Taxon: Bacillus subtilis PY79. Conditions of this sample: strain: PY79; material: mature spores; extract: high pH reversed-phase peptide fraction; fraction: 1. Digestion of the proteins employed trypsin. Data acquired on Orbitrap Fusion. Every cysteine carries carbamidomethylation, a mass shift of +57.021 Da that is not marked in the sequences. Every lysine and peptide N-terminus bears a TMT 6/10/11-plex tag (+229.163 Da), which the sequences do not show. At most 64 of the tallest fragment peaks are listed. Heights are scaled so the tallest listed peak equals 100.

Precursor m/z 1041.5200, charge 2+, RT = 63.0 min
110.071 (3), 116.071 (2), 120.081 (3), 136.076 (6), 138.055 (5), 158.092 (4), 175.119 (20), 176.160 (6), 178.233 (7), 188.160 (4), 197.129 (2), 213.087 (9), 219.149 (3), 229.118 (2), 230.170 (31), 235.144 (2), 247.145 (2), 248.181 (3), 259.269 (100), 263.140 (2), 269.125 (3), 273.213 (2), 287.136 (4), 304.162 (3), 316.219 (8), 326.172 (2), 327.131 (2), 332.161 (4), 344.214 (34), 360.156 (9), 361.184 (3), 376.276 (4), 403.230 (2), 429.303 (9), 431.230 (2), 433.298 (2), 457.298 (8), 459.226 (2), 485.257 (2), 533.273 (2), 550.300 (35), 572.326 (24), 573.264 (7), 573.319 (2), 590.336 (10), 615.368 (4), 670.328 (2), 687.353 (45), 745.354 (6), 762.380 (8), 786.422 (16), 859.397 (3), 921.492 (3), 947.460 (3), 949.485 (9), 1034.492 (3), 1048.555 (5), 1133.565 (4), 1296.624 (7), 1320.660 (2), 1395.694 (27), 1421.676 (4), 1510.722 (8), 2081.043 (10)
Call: NIDN[Deamidated]VYVSANPDFVER
Confidence: 0.99
Modified residues: deamidation on N4; Elemental formula: C89[13C]4H141N22[15N]O31; Monoisotopic mass: 2081.0268 Da; Precursor mass error: -0.7 ppm; Explained intensity: 66%; Bond coverage: 13 of 15; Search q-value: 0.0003; Organism: Bacillus subtilis; Order not fixed by the main ion series: A9-N10, P11-D12
Peak identities: imm F (120.081), imm Y (136.076), y1-NH3 (158.092), y1 (175.119), internal PD (213.087), internal FV-CO (219.149), internal ID (229.118), tag ion (230.170), internal VY-CO (235.144), internal FV (247.145), internal VY (263.140), y2-NH3 (287.136), y2 (304.162), a1 (316.219), internal NPD (327.131), b1 (344.214), internal PDF (360.156), y3 (403.230), a2 (429.303), b2 (457.298), internal PDFV (459.226), y4-NH3 (533.273), y4 (550.300), b3 (572.326), b4-NH3 (670.328), b4 (687.353), y6-NH3 (745.354), y6 (762.380), b5 (786.422), y7-NH3 (859.397), a6 (921.492), y8 (947.460), b6 (949.485), y9 (1034.492), b7 (1048.555), y10 (1133.565), y11 (1296.624), b10 (1320.660), y12 (1395.694), y13 (1510.722)